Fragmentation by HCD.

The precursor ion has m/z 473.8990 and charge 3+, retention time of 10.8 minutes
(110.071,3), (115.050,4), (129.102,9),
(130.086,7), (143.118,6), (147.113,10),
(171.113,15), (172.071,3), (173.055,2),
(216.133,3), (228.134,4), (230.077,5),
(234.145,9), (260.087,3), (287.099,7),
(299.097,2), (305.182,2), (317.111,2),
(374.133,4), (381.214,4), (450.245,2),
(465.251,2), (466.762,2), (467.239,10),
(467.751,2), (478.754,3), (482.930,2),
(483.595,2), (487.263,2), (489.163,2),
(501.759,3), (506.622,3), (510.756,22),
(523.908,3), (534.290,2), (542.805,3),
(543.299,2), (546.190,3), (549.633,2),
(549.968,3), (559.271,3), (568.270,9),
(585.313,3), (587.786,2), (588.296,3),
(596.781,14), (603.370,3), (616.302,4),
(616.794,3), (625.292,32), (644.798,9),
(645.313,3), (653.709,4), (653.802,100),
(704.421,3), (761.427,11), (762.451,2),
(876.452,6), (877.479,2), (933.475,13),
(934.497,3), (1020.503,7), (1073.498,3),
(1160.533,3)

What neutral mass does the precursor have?
Computed: 1418.675 Da. Method: (m/z − 1.00728) × 3.

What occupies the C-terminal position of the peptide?
Lysine, K.

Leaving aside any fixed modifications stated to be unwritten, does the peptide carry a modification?
No modifications to list.

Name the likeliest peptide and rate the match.
1) LGGGDSGDGTARAASK | confident, 99%

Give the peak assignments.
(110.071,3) ?, (115.050,4) internal GG, (129.102,9) y1-H2O,
(130.086,7) y1-NH3, (143.118,6) a2, (147.113,10) y1,
(171.113,15) b2, (172.071,3) internal GGG, (173.055,2) internal GD,
(216.133,3) y2-H2O, (228.134,4) b3, (230.077,5) internal GGD,
(234.145,9) y2, (260.087,3) internal GDS, (287.099,7) internal GGGD,
(299.097,2) ?, (305.182,2) y3, (317.111,2) internal GGDS,
(374.133,4) ?, (381.214,4) y8(2+), (450.245,2) ?,
(465.251,2) ?, (466.762,2) ?, (467.239,10) y10(2+),
(467.751,2) ?, (478.754,3) ?, (482.930,2) ?,
(483.595,2) ?, (487.263,2) ?, (489.163,2) ?,
(501.759,3) ?, (506.622,3) ?, (510.756,22) y11(2+),
(523.908,3) ?, (534.290,2) ?, (542.805,3) ?,
(543.299,2) ?, (546.190,3) ?, (549.633,2) ?,
(549.968,3) ?, (559.271,3) ?, (568.270,9) y12(2+),
(585.313,3) ?, (587.786,2) ?, (588.296,3) ?,
(596.781,14) y13(2+), (603.370,3) ?, (616.302,4) ?,
(616.794,3) ?, (625.292,32) y14(2+), (644.798,9) y15-H2O(2+),
(645.313,3) ?, (653.709,4) ?, (653.802,100) y15(2+),
(704.421,3) ?, (761.427,11) y8, (762.451,2) ?,
(876.452,6) y9, (877.479,2) ?, (933.475,13) y10,
(934.497,3) ?, (1020.503,7) y11, (1073.498,3) ?,
(1160.533,3) ?